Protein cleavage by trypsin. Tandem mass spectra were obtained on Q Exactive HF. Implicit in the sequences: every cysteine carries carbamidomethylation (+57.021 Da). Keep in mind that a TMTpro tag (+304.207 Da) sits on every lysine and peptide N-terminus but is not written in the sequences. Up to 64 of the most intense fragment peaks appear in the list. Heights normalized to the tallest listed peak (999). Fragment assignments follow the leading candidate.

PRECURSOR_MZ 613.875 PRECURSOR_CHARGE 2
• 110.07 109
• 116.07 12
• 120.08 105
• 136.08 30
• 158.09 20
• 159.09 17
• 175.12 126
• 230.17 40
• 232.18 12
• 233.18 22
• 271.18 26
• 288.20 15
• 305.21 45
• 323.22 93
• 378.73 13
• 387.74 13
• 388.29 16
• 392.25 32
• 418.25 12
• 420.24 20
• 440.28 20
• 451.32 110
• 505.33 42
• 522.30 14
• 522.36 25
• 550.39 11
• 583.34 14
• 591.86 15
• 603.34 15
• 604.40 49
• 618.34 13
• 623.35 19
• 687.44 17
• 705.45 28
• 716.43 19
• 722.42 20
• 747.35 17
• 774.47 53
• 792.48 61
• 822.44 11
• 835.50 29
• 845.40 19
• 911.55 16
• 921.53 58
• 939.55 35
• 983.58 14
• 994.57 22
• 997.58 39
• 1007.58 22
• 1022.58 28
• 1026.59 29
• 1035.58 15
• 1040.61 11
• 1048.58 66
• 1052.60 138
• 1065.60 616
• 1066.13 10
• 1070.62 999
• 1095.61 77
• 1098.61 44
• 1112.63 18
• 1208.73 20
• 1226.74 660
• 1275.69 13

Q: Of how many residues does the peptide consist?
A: Residues: 8.

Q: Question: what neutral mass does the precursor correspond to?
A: A neutral mass of 1225.735 Da follows from (m/z − 1.00728) × 2.

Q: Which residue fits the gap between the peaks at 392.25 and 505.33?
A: The distance between the peaks is 113.08, which fits the residue mass of leucine or isoleucine (L/I), 113.08.

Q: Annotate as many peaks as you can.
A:
* 120.08 = Imm-F
* 158.09 = y1-NH3
* 175.12 = y1
* 271.18 = y2-NH3
* 288.20 = y2
* 305.21 = cleaved tag
* 392.25 = b1
* 418.25 = y3-NH3
* 505.33 = b2
* 522.30 = y4
* 604.40 = b3
* 623.35 = y5
* 687.44 = b4-H2O
* 705.45 = b4
* 722.42 = y6
* 774.47 = b5-H2O
* 792.48 = b5
* 835.50 = y7
* 911.55 = a6
* 921.53 = b6-H2O
* 939.55 = b6
* 1226.74 = precursor

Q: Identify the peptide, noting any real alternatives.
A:
#1 SLVTSFIR 0.99

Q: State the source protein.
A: Glutathione S-transferase omega-1 (Gsto1, Q9Z339), residues 125 to 132.

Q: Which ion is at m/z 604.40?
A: The peak at m/z 604.40 belongs to b3, i.e. the first 3 residues (SLV), charge 1+.

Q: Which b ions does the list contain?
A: b1, b2, b3, b4, b5 and b6.